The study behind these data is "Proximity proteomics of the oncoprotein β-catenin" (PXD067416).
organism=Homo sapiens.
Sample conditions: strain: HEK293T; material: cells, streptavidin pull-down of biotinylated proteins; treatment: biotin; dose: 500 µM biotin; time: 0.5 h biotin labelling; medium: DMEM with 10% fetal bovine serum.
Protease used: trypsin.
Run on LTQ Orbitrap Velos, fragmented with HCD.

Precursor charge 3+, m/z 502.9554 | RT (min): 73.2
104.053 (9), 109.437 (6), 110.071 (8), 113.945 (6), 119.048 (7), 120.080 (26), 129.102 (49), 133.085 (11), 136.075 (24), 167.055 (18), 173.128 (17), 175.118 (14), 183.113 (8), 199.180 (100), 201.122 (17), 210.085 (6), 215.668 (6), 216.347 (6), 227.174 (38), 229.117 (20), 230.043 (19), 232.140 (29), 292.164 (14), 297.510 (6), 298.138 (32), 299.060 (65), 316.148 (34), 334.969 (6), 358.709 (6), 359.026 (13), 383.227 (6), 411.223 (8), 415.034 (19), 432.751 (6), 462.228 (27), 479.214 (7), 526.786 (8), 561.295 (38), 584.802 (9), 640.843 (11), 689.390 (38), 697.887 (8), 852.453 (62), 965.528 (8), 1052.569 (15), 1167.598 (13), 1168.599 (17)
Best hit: ILIDSIYKVTEGR - 0.99
PTMs: none | Backbone bonds with an ion: 10 of 12 | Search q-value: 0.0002 | From protein: 1-phosphatidylinositol 4,5-bisphosphate phosphodiesterase eta-1 (PLCH1, Q4KWH8) | Species: Homo sapiens | Observed mass: 1505.844 Da | Order not fixed by the main ion series: T10-E11
Peak assignments:
199.180	a2
852.453	y7
689.390	y6
227.174	b2
561.295	y5
316.148	internal IDS
298.138	internal IDS-H2O
232.140	y2
462.228	y4
136.075	immonium Y
229.117	internal ID
201.122	internal SI
173.128	internal SI-CO
1168.599	y10 iso1
1052.569	y9
292.164	internal YK
175.118	y1
1167.598	y10
640.843	y11^2
526.786	y9^2
965.528	y8
183.113	internal SI-H2O
479.214	internal DSIY